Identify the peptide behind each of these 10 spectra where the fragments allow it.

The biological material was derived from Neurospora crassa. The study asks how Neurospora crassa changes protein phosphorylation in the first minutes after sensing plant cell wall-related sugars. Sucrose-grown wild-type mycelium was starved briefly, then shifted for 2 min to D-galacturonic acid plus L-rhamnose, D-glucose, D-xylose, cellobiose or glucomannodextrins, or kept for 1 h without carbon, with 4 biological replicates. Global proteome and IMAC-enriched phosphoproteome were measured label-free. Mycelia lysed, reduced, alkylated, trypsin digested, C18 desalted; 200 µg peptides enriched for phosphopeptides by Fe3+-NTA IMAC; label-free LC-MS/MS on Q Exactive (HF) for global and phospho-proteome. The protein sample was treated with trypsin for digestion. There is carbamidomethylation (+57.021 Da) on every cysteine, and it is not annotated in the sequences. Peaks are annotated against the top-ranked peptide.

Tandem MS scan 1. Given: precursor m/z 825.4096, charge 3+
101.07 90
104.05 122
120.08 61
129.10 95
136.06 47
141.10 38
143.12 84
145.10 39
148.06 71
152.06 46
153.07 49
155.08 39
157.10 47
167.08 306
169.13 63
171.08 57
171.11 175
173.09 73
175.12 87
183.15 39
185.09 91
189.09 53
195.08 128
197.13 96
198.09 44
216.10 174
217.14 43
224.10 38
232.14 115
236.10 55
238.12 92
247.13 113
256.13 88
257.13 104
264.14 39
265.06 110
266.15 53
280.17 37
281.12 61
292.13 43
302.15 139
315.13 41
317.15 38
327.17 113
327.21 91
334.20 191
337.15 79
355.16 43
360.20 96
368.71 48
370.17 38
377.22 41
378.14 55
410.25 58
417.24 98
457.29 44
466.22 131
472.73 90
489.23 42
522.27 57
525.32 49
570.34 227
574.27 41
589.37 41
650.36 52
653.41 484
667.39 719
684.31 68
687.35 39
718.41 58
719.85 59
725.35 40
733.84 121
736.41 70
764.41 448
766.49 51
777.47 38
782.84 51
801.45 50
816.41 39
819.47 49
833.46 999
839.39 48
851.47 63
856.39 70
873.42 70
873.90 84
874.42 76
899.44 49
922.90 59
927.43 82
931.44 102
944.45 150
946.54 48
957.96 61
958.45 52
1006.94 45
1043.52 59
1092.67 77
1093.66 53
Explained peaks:
175.12,y1
232.14,y2
360.20,y3
570.34,y5
667.39,y6
334.20,y6^2
931.44,y8
466.22,y8^2
171.11,b2
302.15,b3
873.42,b8
944.45,b9
1043.52,b10
650.36,y6-NH3
736.41,y7-H3PO4
368.71,y7-H3PO4^2
833.46,y8-H3PO4
417.24,y8-H3PO4^2
946.54,y9-H3PO4
856.39,b8-NH3
927.43,b9-NH3
143.12,a2
145.10,internal-AT-CO
155.08,internal-AT-H2O
171.08,internal-TS-H2O
173.09,internal-AT
189.09,internal-TS
198.09,internal-NT-H2O
216.10,internal-NT
265.06,internal-PS(ph)
315.13,internal-NEA
317.15,internal-TSQ
378.14,internal-LPS(ph)
101.07,Imm-Q
104.05,Imm-M
874.42,b8 13C
Best candidate: VAMLNTNEAVATSQLPS(ph)PPLQGR (confident)
Chemical formula: C102H173N30O37PS
Protein: N-acetyltransferase domain-containing protein (NCU07126, Q7S6C6)
Residues the ladder does not order: V1-A2, L4-E8, A11-L15, P16-S17, P19-L20

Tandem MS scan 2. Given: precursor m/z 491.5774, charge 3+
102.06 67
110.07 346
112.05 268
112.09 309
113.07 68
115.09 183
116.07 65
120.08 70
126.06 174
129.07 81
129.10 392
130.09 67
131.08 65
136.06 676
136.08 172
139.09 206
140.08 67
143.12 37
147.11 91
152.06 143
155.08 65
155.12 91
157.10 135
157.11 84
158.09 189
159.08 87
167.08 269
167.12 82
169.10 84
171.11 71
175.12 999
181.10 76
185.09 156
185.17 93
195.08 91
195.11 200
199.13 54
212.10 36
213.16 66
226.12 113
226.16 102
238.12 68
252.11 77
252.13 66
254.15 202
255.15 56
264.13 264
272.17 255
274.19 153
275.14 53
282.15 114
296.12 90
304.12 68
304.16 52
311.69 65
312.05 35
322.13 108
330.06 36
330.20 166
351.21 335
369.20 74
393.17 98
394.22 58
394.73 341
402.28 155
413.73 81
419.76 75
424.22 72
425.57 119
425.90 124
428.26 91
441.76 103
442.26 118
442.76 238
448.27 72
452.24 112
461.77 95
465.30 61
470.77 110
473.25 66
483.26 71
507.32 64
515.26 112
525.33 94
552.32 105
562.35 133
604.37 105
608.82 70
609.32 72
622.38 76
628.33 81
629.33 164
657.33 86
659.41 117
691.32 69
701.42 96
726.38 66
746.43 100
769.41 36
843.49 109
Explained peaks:
175.12,y1
304.16,y2
629.33,y5
726.38,y6
157.11,y1-H2O
158.09,y1-NH3
552.32,b6-H3PO4
746.43,b8-H3PO4
843.49,b9-H3PO4
102.06,Imm-E
112.09,Imm-R-NH3
Best candidate: KSVS(ph)PAPPPVEER (likely); KS(ph)VSPAPPPVEER (unlikely)
Protein: C2 domain-containing protein (NCU09847, V5INI3)

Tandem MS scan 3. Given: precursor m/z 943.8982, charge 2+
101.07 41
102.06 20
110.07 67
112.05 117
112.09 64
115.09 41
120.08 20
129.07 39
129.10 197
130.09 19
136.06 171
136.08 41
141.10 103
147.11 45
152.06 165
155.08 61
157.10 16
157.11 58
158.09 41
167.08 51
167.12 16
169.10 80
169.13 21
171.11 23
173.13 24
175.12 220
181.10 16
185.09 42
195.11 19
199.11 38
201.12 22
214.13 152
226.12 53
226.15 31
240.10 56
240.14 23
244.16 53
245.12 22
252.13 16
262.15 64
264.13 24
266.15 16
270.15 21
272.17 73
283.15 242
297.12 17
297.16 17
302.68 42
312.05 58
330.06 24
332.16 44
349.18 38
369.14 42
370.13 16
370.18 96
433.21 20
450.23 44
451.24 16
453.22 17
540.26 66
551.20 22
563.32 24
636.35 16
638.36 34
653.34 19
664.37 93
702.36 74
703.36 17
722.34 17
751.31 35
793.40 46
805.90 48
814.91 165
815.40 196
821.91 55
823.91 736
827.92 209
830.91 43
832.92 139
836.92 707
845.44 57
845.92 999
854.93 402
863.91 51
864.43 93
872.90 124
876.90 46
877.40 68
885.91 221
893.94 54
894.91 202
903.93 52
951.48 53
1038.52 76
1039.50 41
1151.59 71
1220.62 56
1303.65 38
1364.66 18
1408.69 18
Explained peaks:
175.12,y1
262.15,y2
349.18,y3
450.23,y4
563.32,y5
664.37,y6
793.40,y7
951.48,y9
1038.52,y10
1151.59,y11
214.13,b2
157.11,y1-H2O
158.09,y1-NH3
245.12,y2-NH3
332.16,y3-NH3
433.21,y4-NH3
1220.62,y12-H3PO4
1408.69,y14-H3PO4
283.15,b3-H3PO4
370.18,b4-H3PO4
551.20,b5-H2O
751.31,b7-H3PO4
894.91,prec-H3PO4^2
102.06,Imm-E
112.09,Imm-R-NH3
Best candidate: RGS(ph)STS(ph)LSSAETLTSSR (likely); RGS(ph)ST(ph)SLSSAETLTSSR (unlikely)
Protein: Glycosyltransferase 2-like domain-containing protein (NCU03240, Q7SGT0)

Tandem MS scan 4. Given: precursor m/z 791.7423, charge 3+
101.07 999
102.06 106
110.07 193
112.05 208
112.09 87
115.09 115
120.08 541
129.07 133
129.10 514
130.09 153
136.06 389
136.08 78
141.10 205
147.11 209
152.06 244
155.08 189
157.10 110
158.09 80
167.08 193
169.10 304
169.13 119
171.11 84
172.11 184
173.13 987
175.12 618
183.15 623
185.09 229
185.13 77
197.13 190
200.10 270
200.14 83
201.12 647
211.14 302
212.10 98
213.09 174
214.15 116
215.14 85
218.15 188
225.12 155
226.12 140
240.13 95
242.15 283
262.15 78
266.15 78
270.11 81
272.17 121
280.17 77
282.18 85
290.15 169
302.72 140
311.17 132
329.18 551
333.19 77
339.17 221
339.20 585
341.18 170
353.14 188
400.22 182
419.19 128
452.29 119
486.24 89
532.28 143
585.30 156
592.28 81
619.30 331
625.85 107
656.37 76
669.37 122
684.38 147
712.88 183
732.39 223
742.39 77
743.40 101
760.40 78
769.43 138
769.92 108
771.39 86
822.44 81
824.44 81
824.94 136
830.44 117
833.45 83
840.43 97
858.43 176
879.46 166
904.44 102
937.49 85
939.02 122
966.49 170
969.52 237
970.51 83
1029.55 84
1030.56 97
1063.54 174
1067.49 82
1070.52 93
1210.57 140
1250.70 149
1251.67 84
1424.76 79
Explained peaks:
147.11,y1
218.15,y2
1067.49,y10
201.12,b2
329.18,b3
400.22,b4
129.10,y1-H2O
130.09,y1-NH3
200.14,y2-H2O
532.28,y6-H3PO4
619.30,y7-H3PO4
969.52,y10-H3PO4
1250.70,y13-H3PO4
625.85,y13-H3PO4^2
669.37,y14-H3PO4^2
1424.76,y15-H3PO4
712.88,y15-H3PO4^2
769.43,y16-H3PO4^2
833.45,y17-H3PO4^2
311.17,b3-H2O
1029.55,b21-H3PO4^2
173.13,a2
282.18,internal-API
339.20,internal-PIQ
101.07,Imm-Q
112.09,Imm-R-NH3
Best candidate: SLQAPIQLSSPAIPRPSSS(ph)SAAK (possible); SLQAPIQLSSPAIPRPSSSS(ph)AAK (unlikely); SLQAPIQLSSPAIPRPSS(ph)SSAAK (unlikely)
Protein: Uncharacterized protein (NCU04469, Q7RYD8)

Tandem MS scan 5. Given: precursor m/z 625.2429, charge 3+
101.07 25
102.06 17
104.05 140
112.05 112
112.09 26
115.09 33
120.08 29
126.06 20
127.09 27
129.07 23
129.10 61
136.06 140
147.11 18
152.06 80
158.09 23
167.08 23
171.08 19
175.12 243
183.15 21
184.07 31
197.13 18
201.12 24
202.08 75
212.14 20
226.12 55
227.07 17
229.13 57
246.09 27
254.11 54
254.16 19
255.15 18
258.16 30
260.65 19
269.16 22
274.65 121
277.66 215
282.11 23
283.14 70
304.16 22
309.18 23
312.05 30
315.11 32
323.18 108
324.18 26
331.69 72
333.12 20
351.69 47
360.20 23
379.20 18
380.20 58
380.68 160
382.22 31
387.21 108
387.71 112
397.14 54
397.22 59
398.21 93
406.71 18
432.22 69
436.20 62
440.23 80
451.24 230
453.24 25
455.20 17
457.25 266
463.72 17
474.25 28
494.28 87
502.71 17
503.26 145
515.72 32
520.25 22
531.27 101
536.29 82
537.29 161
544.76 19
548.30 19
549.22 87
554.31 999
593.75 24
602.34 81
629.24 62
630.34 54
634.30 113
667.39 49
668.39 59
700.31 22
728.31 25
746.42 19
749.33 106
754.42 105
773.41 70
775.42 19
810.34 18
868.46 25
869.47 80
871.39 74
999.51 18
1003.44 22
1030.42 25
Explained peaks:
175.12,y1
304.16,y2
432.22,y3
503.26,y4
634.30,y5
749.33,y6
258.16,b2
629.24,b5
728.31,b6
158.09,y1-NH3
474.25,b4-H3PO4
531.27,b5-H3PO4
630.34,b6-H3PO4
101.07,Imm-Q
102.06,Imm-E
104.05,Imm-M
112.09,Imm-R-NH3
120.08,Imm-F
Best candidate: RTS(ph)FGVT(ph)SEDMAQER (possible); RTS(ph)FGVTS(ph)EDMAQER (possible)
Protein: CorA family metal ion transporter (NCU03312, Q7SEN2)

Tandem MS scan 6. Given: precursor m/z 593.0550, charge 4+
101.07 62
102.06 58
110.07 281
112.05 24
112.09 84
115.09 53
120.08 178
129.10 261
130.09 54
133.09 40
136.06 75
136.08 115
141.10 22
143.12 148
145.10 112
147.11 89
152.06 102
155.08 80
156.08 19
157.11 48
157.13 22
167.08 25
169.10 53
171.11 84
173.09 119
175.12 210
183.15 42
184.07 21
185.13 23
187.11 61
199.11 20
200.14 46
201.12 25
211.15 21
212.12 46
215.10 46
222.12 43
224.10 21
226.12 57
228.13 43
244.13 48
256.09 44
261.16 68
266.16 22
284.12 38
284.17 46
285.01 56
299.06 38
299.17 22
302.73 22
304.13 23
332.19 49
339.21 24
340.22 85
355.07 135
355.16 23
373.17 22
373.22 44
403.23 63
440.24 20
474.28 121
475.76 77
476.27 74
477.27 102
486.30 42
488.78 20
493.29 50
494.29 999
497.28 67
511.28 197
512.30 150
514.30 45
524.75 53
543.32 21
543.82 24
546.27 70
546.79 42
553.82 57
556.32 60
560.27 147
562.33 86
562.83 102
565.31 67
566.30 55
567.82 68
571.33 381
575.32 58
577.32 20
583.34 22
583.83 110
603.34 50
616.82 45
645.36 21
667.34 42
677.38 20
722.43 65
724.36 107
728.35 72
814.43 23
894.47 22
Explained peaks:
147.11,y1
261.16,y2
332.19,y3
403.23,y4
566.30,y5
667.34,y6
724.36,y7
894.47,y9
524.75,b11^2
560.27,b12^2
616.82,b13^2
129.10,y1-H2O
130.09,y1-NH3
244.13,y2-NH3
440.24,b10-H3PO4^2
475.76,b11-H3PO4^2
511.28,b12-H3PO4^2
567.82,b13-H3PO4^2
603.34,b14-H3PO4^2
112.09,Imm-R-NH3
136.08,Imm-Y
Best candidate: S(ph)RSKGPGGGLAAIATAGLGTYAANK (likely); SRS(ph)KGPGGGLAAIATAGLGTYAANK (unlikely)
Protein: DUF3824 domain-containing protein (NCU02718, V5IPA8)

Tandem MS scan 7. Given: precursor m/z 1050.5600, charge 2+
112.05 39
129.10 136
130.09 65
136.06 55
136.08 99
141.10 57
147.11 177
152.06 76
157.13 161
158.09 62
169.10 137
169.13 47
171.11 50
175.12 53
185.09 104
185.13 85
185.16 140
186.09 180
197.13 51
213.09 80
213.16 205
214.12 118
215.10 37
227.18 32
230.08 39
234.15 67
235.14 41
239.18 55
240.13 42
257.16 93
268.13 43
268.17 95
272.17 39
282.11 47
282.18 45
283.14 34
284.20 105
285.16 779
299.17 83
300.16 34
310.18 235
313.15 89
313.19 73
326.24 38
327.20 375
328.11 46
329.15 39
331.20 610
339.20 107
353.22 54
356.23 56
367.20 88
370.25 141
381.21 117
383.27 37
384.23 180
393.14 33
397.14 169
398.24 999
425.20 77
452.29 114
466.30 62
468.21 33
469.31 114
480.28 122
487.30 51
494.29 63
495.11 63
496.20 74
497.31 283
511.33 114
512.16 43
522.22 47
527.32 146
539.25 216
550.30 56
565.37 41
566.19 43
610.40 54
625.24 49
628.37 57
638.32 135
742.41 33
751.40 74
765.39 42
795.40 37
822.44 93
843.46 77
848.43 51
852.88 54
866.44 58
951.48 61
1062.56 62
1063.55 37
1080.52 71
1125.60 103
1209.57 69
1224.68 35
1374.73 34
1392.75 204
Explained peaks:
147.11,y1
234.15,y2
331.20,y3
527.32,y5
628.37,y6
742.41,y7
843.46,y8
213.16,b2
327.20,b3
398.24,b4
497.31,b5
610.40,b6
129.10,y1-H2O
130.09,y1-NH3
313.19,y3-H2O
1125.60,y12-H3PO4
1392.75,y15-H3PO4
310.18,b3-NH3
480.28,b5-NH3
185.16,a2
370.25,a4
469.31,a5
214.12,internal-VGG
268.17,internal-PAV
282.18,internal-LPA
284.20,internal-AVL
285.16,internal-VNA
313.15,internal-NTP
384.23,internal-VNAV
Best candidate: IVNAVLPAVGGS(ph)VTNTPVPSK (probable)
Chemical formula: C90H155N24O31P
Protein: General negative regulator of transcription subunit (NCU03855, V5IKZ2)
Residues the ladder does not order: I1-V2, P7-V13, P17-V18

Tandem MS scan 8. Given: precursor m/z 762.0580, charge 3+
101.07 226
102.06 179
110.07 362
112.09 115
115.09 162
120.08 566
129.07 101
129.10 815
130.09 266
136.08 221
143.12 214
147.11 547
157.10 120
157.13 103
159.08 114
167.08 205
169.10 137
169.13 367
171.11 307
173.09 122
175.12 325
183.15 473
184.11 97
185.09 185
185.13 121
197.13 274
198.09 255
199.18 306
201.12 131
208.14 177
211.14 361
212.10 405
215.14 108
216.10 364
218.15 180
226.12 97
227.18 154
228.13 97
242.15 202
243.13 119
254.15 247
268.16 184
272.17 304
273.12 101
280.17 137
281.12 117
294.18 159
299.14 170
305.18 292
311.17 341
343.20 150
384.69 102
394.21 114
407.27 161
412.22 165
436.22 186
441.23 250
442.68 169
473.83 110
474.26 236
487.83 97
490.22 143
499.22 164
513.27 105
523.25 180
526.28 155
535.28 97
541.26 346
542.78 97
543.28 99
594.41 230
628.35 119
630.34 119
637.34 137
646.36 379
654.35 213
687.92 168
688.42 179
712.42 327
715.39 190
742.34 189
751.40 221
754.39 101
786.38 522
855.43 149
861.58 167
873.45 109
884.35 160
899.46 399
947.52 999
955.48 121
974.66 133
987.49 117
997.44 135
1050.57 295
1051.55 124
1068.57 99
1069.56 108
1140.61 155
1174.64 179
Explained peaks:
147.11,y1
294.18,y2
407.27,y3
751.40,y6
947.52,y8
474.26,y8^2
1174.64,y11
884.35,b8
442.68,b8^2
997.44,b9
499.22,b9^2
129.10,y1-H2O
130.09,y1-NH3
786.38,b8-H3PO4
899.46,b9-H3PO4
490.22,b9-H2O^2
1069.56,b11-H3PO4
535.28,b11-H3PO4^2
1140.61,b12-H3PO4
987.49,b19-NH3^2
228.13,internal-GAV
242.15,internal-LGA
268.16,internal-AVP
311.17,internal-PVN
412.22,internal-PVNT
541.26,internal-PVNTE
102.06,Imm-E
112.09,Imm-R-NH3
120.08,Imm-F
Best candidate: TSRGT(ph)TAELLGAVPVNTELFK (unlikely); TS(ph)RGTTAELLGAVPVNTELFK (unlikely); T(ph)SRGTTAELLGAVPVNTELFK (unlikely); TSRGTT(ph)AELLGAVPVNTELFK (unlikely)
Protein: RanBD1 domain-containing protein (NCU06644, Q1K6W4)

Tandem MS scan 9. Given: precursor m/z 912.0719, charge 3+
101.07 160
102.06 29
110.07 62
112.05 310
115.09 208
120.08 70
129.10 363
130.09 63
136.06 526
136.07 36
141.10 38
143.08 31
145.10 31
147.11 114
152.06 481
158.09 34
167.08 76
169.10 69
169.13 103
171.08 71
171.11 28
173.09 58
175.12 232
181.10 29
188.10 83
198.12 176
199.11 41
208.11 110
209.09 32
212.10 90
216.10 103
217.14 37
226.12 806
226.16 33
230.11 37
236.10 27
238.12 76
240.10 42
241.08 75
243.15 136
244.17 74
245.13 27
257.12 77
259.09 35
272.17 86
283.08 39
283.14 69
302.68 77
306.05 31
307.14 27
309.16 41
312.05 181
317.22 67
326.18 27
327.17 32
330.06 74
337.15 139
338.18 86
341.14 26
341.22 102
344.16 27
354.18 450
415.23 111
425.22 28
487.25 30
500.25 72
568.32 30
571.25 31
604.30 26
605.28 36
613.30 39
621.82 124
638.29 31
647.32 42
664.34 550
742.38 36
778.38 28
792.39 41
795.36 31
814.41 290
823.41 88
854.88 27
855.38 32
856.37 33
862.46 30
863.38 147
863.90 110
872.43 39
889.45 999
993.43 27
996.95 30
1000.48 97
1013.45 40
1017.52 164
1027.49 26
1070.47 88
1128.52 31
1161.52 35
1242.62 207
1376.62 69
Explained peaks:
175.12,y1
338.18,y2
664.34,y5
792.39,y6
889.45,y7
1017.52,y8
1242.62,y10
621.82,y10^2
216.10,b2
638.29,b6
1013.45,b10
1070.47,b11
158.09,y1-NH3
647.32,y5-NH3
872.43,y7-NH3
1000.48,y8-NH3
500.25,y8-H2O^2
613.30,y10-NH3^2
188.10,a2
309.16,internal-QPT-H2O
327.17,internal-QPT
354.18,internal-PQQ
425.22,internal-APQQ
101.07,Imm-Q
110.07,Imm-H
120.08,Imm-F
136.07,Imm-Y
Best candidate: NTPSHTGNGFGSS(ph)PAPQQPQPTQYR (likely); NTPSHTGNGFGS(ph)SPAPQQPQPTQYR (unlikely)
Protein: tRNA-splicing endonuclease (NCU02036, Q1K916)

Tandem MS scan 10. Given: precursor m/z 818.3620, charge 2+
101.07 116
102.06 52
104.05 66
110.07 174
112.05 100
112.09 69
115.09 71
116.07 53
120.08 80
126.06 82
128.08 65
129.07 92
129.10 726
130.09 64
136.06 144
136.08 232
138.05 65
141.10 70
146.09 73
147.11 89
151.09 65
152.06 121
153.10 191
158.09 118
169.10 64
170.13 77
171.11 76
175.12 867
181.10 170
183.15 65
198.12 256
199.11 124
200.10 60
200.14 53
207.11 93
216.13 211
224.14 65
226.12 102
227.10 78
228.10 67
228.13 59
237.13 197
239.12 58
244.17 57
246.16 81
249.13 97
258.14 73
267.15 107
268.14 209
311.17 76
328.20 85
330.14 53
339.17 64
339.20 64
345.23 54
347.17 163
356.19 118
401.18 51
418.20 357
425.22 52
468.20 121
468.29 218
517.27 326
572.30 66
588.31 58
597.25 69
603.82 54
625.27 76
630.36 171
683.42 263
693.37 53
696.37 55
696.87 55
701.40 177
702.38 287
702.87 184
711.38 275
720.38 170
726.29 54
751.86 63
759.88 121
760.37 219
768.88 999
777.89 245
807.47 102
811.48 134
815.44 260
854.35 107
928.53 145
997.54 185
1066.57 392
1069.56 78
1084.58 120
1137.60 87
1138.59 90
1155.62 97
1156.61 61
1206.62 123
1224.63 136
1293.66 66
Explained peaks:
175.12,y1
347.17,y3
418.20,y4
517.27,y5
630.36,y6
701.40,y7
815.44,y8
928.53,y9
216.13,b2
158.09,y1-NH3
330.14,y3-NH3
401.18,y4-NH3
997.54,y10-H3PO4
1084.58,y11-H3PO4
1155.62,y12-H3PO4
198.12,b2-H2O
199.11,b2-NH3
356.19,b4-H3PO4
228.13,internal-VAG
112.09,Imm-R-NH3
Best candidate: KSS(ph)ASS(ph)LNAIVAGDR (likely); KS(ph)SASS(ph)LNAIVAGDR (unlikely); KSS(ph)AS(ph)SLNAIVAGDR (unlikely)
Protein: Serine/threonine protein kinase (stk-46, V5IPB8)